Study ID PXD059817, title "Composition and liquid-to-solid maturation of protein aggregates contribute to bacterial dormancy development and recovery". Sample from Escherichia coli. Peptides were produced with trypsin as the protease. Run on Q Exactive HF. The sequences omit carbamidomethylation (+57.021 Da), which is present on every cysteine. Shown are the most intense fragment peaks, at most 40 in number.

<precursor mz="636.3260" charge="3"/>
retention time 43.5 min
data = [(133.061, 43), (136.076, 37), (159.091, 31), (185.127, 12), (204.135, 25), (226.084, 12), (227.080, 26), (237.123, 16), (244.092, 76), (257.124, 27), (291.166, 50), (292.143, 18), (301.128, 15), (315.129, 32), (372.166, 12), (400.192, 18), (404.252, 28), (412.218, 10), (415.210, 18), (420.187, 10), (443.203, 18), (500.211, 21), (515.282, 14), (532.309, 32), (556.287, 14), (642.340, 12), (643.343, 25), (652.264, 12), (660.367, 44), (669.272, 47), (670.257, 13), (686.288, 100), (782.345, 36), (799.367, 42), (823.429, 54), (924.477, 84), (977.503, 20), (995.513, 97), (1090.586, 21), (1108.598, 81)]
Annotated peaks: 204.135 [y2], 291.166 [y3], 404.252 [y4], 532.309 [y5], 660.367 [y6], 823.429 [y7], 412.218 [y7^2+], 924.477 [y8], 995.513 [y9], 1108.598 [y10], 244.092 [b2], 315.129 [b3], 500.211 [b5], 686.288 [b6], 799.367 [b7], 515.282 [y5-NH3], 643.343 [y6-NH3], 977.503 [y9-H2O], 1090.586 [y10-H2O], 226.084 [b2-H2O], 782.345 [b7-NH3], 185.127 [internal IA], 257.124 [internal QQ], 301.128 [internal NW], 372.166 [internal ANW], 420.187 [internal YQQ], 443.203 [internal AANW], 136.076 [Y immonium], 159.091 [W immonium]
Candidate: DQAANWIIATYQQLSGK
Estimated confidence: very high
Error: -1.2 ppm; Share of listed intensity explained: 82%; From protein: Mannosyl-3-phosphoglycerate phosphatase (yedP, Q8XB99); Protein positions: 189-205; Species: Escherichia coli; Order taken from the database: D1-Q2, A4-N5, G16-K17